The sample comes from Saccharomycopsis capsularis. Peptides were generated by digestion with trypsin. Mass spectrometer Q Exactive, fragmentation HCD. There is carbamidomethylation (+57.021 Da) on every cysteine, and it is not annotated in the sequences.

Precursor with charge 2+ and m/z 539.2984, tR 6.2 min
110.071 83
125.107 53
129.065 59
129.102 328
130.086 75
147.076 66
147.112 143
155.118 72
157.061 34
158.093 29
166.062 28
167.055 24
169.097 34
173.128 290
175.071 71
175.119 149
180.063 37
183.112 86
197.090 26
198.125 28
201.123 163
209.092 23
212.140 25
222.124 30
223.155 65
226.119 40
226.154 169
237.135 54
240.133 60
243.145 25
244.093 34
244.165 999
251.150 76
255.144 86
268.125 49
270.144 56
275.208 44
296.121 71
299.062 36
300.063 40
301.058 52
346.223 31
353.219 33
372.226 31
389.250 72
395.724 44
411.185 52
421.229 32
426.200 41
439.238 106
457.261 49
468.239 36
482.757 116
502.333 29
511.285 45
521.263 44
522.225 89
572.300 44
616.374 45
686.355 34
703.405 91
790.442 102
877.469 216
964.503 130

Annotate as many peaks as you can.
[(129.102, "y_1-H2O"), (130.086, "y_1-NH3"), (147.112, "y_1"), (173.128, "a_2"), (183.112, "b_2-H2O"), (201.123, "b_2"), (270.144, "b_3-H2O"), (275.208, "y_2"), (372.226, "y_3-NH3"), (389.250, "y_3"), (395.724, "y_7(2+)"), (439.238, "y_8(2+)"), (482.757, "y_9(2+)"), (502.333, "y_4"), (616.374, "y_5"), (703.405, "y_6"), (790.442, "y_7"), (877.469, "y_8"), (964.503, "y_9")]

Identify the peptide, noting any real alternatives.
LSSSSNLNKK
ID confidence: 99%

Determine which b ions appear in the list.
b2.

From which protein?
Eukaryotic translation initiation factor 3 subunit D (DASC09_011560, A0AAV5QGI7, Saccharomycopsis crataegensis), residues 236 to 245.